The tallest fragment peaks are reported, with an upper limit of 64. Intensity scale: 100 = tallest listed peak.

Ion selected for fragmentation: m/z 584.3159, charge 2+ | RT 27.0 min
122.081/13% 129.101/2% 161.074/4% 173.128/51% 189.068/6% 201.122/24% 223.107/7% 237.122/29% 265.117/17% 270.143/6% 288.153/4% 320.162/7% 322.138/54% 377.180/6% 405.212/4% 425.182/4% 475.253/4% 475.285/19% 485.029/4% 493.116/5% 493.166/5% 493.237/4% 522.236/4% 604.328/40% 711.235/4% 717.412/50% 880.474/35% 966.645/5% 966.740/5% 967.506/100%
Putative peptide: SLSYLESQLK
Assignment confidence: almost certain, 99%
Modified residues: none
Chemical formula: C52H86N12O18
Calculated mass: 1166.6183 Da
Intensity explained: 64%
Bonds covered: 5 of 9
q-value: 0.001
Taxon: Spironucleus salmonicida
Residues whose order the peaks leave open: S1-L2, S7-K10
Assigned peaks:
* 129.10 = y(1)-H2O
* 173.13 = a(2)
* 201.12 = b(2)
* 270.14 = b(3)-H2O
* 288.15 = b(3)
* 475.25 = y(8)-H2O++
* 475.29 = y(4)
* 604.33 = y(5)
* 717.41 = y(6)
* 880.47 = y(7)
* 967.51 = y(8)

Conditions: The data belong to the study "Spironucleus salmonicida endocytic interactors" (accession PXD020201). The sample derives from Spironucleus salmonicida. Native anti-HA co-immunoprecipitation from wild-type and HA-CHC transgenic S. salmonicida trophozoites without cross-linking; SDS-PAGE, Instant blue staining, in-gel trypsin digestion; label-free LC-MS/MS on Orbitrap Fusion Lumos; Scaffold spectral-count filtering. Enzyme: trypsin. Spectrometer: Orbitrap Fusion Lumos.